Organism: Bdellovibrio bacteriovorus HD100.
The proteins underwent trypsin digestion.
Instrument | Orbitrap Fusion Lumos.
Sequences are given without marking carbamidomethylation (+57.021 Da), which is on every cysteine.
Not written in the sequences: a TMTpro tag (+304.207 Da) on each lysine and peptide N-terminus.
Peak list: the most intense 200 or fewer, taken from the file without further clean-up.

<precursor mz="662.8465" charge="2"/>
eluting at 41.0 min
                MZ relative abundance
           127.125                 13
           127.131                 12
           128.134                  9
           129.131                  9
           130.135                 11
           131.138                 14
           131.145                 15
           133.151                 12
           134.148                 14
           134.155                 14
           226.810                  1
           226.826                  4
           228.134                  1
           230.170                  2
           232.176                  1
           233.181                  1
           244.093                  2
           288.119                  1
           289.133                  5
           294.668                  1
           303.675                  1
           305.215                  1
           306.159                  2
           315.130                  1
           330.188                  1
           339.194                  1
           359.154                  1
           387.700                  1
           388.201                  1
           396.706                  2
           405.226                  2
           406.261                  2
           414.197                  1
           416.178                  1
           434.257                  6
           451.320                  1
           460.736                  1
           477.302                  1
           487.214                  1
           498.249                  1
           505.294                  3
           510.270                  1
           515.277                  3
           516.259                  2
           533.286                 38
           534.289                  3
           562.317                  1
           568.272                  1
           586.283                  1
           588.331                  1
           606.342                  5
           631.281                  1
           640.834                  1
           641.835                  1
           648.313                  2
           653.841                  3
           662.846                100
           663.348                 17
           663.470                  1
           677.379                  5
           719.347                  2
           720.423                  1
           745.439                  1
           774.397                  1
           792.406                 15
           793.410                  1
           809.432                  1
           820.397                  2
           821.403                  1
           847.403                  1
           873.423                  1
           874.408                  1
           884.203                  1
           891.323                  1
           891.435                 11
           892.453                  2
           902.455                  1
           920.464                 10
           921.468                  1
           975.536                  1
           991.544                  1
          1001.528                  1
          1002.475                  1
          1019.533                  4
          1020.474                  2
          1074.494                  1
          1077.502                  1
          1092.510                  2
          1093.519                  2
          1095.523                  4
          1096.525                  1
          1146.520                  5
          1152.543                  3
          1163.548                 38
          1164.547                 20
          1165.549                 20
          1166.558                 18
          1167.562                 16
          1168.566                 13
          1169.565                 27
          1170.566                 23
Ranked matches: {"EATADQVMR": 0.99}
Theoretical neutral mass: 1323.6777 Da | Share of listed intensity explained: 63% | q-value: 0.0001 | Source protein: PLD phosphodiesterase domain-containing protein (Bd1257, Q6MNJ6) | Residues: 533-541 | Precursor neutral mass: 1323.678 Da | Order not shown by the fragments: M8-R9
Fragment assignments:
  306.159 y2 +MR
  405.226 y3 +V
  533.286 y4 +Q
  648.313 y5 +D
  719.347 y6 +A
  820.397 y7 +T
  891.435 y8 +A
  434.257 b1 +E
  505.294 b2 +A
  606.342 b3 +T
  677.379 b4 +A
  792.406 b5 +D
  920.464 b6 +Q
  1019.533 b7 +V
  289.133 y2-NH3
  515.277 y4-H2O
  516.259 y4-NH3
  631.281 y5-NH3
  873.423 y8-H2O
  874.408 y8-NH3
  588.331 b3-H2O
  774.397 b5-H2O
  902.455 b6-H2O
  1001.528 b7-H2O
  406.261 a1
  477.302 a2
  991.544 a7
  653.841 precursor-H2O^2
  662.846 precursor^2
  228.134 internal-QV
  244.093 internal-DQ
  288.119 internal-TAD
  315.130 internal-ADQ
  359.154 internal-ATAD
  414.197 internal-ADQV
  416.178 internal-TADQ
  305.215 tag ion
  127.125 reporter ion
  127.131 reporter ion
  128.134 reporter ion
  129.131 reporter ion
  130.135 reporter ion
  131.138 reporter ion
  131.145 reporter ion
  133.151 reporter ion
  134.148 reporter ion
  134.155 reporter ion
  534.289 y4+i
  663.348 precursor^2+i
  793.410 b5+i
  821.403 y7+i
  921.468 b6+i